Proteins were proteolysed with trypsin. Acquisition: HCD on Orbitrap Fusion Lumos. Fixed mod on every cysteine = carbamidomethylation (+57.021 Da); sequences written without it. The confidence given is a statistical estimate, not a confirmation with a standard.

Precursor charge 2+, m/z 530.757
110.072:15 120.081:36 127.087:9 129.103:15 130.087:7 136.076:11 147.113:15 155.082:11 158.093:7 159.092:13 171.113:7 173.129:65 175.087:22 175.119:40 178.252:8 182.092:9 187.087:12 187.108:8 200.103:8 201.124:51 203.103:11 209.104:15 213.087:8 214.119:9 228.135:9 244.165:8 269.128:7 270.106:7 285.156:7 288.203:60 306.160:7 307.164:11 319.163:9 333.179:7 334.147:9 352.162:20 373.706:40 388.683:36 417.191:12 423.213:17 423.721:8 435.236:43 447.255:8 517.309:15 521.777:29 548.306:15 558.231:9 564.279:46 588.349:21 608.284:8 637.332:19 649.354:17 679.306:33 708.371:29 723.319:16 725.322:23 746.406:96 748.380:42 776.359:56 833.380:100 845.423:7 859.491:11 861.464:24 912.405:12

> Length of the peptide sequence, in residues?
Residues: 10.

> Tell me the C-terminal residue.
R, that is, arginine.

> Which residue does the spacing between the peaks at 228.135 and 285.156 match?
The difference is 57.021, which corresponds to glycine (G), residue mass 57.021.

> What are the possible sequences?
  GGIGPDEPYR, probability 99%

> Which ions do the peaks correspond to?
136.076 is Imm-Y, 158.093 is y1-NH3, 175.119 is y1, 228.135 is b3, 285.156 is b4, 388.683 is y6 2+, 417.191 is y7 2+, 435.236 is y3, 564.279 is y4, 679.306 is y5, 776.359 is y6, 833.380 is y7
Likely interfering peptide: QAICASLAAR (2+, m/z 530.79): 200.103 is b2, 517.309 is y5, 588.349 is y6, 748.380 is y7, 861.464 is y8